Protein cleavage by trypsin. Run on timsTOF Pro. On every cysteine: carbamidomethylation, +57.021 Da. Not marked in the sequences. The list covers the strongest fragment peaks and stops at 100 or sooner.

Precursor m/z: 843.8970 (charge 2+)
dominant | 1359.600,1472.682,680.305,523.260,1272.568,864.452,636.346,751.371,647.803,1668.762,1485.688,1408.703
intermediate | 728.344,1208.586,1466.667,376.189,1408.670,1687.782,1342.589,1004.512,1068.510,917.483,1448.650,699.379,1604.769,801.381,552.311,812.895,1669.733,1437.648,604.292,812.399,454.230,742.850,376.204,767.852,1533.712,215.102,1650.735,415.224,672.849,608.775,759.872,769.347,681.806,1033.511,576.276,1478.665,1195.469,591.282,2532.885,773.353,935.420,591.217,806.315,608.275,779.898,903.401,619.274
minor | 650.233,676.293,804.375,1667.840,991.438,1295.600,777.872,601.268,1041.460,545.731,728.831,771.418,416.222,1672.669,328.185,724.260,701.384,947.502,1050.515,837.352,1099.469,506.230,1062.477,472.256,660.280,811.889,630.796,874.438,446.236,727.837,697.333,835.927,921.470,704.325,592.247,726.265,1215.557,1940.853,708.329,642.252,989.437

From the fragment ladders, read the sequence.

The precursor is at m/z 843.8970, its charge is 2+, and its neutral mass is 1685.779 Da.

The y ladder begins at 19.018 (water plus a proton) and is read from the C-terminus:
y 376.189: +357.171 = a gap (residues unknown)
y 523.260: +147.071 = F
y 636.346: +113.086 = L/I
y 751.371: +115.025 = D
y 864.452: +113.081 = L/I
y 1068.510: +204.058 = tentatively G + M(+15.99), order unknown
y 1215.557: +147.047 = M(+15.99)
y 1272.568: +57.011 = G
y 1359.600: +87.032 = S
y 1472.682: +113.082 = L/I
MH+ exceeds the last y ion by 214.10, corresponding to tentatively D + V, order unknown

The b series goes from the N-terminus, and its starting value is a proton (1.007):
b2 215.102: +214.095 = tentatively D + V, order unknown
b3 328.185: +113.083 = L/I
b4 415.224: +87.039 = S
b6 619.274: +204.050 = tentatively G + M(+15.99), order unknown
b7 676.293: +57.019 = G

From b 676.293, y 864.452 and the neutral mass: 147.05 = M(+15.99)

Result: [214.095 Da]LSGM(+15.99)GM(+15.99)LDLF[357.171 Da], incomplete where a mass is shown. L = Leu or Ile.

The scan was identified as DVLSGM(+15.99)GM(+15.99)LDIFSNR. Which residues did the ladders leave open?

DV weighs 214.095, for the gap of 214.095.
SNR weighs 357.176, for the gap of 357.171.
Whole peptide: calculated 1685.775 Da, measured 1685.779.

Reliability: very high
Peak assignments: b2 215.102, b3 328.185, y3 376.189, b4 415.224, b5-H2O 454.230, y4-NH3 506.230, y4 523.260, y10-CH4SO^2 576.276, a6 591.282, b6-H2O 601.268, y10^2 608.275, y10^2 13C 608.775, b6 619.274, y5 636.346, b7 676.293, y12^2 680.305, y13-H2O^2 727.837, y6 751.371, y14-NH3^2 777.872, parent-CH4SO^2 811.889, y7 864.452, y9-CH4SO 1004.512, y9-H2O 1050.515, y9 1068.510, y10 1215.557, y11 1272.568, y12-CH4SO 1295.600, y12-NH3 1342.589, y12 1359.600, y13 1472.682